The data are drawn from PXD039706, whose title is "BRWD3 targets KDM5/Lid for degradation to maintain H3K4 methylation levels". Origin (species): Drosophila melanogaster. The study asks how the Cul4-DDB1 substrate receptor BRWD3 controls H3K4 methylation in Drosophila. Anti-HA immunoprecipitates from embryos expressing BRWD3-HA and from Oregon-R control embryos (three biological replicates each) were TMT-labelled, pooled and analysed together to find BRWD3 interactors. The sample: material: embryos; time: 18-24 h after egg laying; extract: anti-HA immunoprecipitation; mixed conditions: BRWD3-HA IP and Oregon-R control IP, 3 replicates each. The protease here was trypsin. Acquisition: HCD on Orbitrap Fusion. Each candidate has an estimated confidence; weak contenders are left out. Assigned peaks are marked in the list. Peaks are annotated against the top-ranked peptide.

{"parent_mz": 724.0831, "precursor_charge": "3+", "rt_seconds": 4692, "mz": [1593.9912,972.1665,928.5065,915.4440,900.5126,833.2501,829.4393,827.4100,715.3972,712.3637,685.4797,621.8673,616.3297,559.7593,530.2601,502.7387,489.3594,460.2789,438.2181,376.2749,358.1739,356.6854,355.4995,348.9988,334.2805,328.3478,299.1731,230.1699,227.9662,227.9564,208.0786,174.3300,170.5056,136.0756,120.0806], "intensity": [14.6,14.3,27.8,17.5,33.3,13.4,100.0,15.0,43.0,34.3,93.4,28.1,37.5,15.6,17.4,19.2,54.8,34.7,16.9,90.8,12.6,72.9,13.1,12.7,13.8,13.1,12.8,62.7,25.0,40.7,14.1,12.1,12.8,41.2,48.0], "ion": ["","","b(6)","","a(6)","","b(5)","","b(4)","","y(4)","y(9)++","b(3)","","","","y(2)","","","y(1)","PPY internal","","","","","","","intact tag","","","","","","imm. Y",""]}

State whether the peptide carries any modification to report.
Yes, as follows: a TMT 6/10/11-plex tag on the N-terminus and a TMT 6/10/11-plex tag on K15.

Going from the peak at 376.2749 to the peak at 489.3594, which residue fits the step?
Observed difference: 113.0845. Matching residue: leucine or isoleucine (L/I). Residue mass: 113.0841.

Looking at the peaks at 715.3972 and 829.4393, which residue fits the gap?
Here the gap is 114.0421, a match for asparagine (N) with its residue mass of 114.0429.

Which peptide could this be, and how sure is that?
[+229.1629]-WAEVNVPPYAEPVIK[+229.1629]
Certainty: firm